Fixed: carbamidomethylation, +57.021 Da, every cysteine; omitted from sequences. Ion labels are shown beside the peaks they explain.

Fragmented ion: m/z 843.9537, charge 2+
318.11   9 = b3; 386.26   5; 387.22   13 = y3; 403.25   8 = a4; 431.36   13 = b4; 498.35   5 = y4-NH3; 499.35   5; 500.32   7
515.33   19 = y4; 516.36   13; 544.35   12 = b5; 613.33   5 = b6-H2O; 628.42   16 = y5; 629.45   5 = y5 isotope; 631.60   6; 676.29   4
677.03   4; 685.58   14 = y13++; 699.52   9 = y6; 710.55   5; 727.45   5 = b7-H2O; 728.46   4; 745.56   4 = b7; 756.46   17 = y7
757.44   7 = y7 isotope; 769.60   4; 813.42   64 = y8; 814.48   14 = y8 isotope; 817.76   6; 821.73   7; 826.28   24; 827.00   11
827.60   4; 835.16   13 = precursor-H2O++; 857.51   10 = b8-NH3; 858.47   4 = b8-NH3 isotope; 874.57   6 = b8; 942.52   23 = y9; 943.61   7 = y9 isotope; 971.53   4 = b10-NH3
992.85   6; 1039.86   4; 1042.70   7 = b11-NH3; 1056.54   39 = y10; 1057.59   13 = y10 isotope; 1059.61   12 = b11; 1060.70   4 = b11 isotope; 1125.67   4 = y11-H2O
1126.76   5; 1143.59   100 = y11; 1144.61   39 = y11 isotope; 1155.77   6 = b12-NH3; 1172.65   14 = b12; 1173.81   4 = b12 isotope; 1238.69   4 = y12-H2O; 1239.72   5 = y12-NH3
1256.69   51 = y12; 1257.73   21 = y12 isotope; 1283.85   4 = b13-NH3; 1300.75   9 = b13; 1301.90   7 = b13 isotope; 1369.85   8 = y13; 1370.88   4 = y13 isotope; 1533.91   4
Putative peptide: FGIILSNEGGALQTMK(+8)
Posterior probability: 0.99
Modifications: a heavy SILAC label on K16 | Molecular formula: C68[13C]6H123N17[15N]2O23S | Error: +1.6 ppm | Intensity explained: 84% | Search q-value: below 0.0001 | Order taken from the database: F1-I3, T14-K16

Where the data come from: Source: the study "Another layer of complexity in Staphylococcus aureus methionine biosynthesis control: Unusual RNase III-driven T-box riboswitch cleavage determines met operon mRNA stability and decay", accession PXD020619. The specimen is from Staphylococcus aureus subsp. aureus str. Newman. The protein sample was treated with trypsin for digestion. The spectra were recorded with CID fragmentation. Fragment masses are of low resolution, good to about 0.5 m/z.